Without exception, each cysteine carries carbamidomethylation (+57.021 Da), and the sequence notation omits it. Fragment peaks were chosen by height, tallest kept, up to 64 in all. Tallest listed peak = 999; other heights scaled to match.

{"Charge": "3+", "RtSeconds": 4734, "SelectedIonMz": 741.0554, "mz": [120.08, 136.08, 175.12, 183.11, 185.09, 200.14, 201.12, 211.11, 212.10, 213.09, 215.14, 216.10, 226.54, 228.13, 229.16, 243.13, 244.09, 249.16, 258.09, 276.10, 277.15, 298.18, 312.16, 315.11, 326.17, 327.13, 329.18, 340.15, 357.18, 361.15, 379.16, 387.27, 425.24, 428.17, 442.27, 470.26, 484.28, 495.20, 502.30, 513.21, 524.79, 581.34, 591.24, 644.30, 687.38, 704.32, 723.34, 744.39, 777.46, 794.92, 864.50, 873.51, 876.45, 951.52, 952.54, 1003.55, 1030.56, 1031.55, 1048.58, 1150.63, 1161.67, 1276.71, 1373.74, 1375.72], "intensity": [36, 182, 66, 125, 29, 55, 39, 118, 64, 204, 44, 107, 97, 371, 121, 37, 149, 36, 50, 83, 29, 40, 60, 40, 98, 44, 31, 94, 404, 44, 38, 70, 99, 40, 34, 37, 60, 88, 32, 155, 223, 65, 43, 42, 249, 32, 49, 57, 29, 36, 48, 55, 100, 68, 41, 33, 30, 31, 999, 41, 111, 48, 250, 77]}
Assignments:
m/z 175.12: y1 +R
m/z 387.27: y3 +VI
m/z 502.30: y4 +D
m/z 777.46: y6 +FK
m/z 864.50: y7 +S
m/z 951.52: y8 +S
m/z 1048.58: y9 +P
m/z 524.79: y9^2
m/z 1161.67: y10 +I
m/z 581.34: y10^2
m/z 1276.71: y11 +D
m/z 1373.74: y12 +P
m/z 687.38: y12^2
m/z 744.39: y13^2 +N
m/z 794.92: y14^2 +T
m/z 876.45: y15^2 +Y
m/z 228.13: b2 +LN
m/z 357.18: b3 +E
m/z 470.26: b4 +I
m/z 243.13: y4-NH3^2
m/z 1030.56: y9-H2O
m/z 1031.55: y9-NH3
m/z 211.11: b2-NH3
m/z 340.15: b3-NH3
m/z 200.14: a2
m/z 329.18: a3
m/z 442.27: a4
m/z 185.09: internal PS
m/z 212.10: internal NP
m/z 213.09: internal PD
m/z 216.10: internal TN
m/z 244.09: internal NE
m/z 249.16: internal IY-CO
m/z 277.15: internal IY
m/z 298.18: internal IPS
m/z 326.17: internal PDI
m/z 327.13: internal NPD
m/z 361.15: internal YTN-H2O
m/z 379.16: internal YTN
m/z 428.17: internal TNPD
m/z 120.08: F immonium
m/z 136.08: Y immonium
Proposed sequence: LNEIYTNPDIPSSFKDVIR
Probability: 0.99
Formula: C100H157N25O32
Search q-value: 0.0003
Protein: Peptide ABC transporter substrate-binding protein (CBS1_06675, A0ABX5QSF3)
Organism: Fervidobacterium changbaicum

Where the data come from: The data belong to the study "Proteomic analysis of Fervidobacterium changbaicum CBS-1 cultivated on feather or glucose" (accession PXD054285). Sample: Fervidobacterium changbaicum. Digestion of the proteins employed trypsin. The instrument in this experiment was Orbitrap Exploris 480.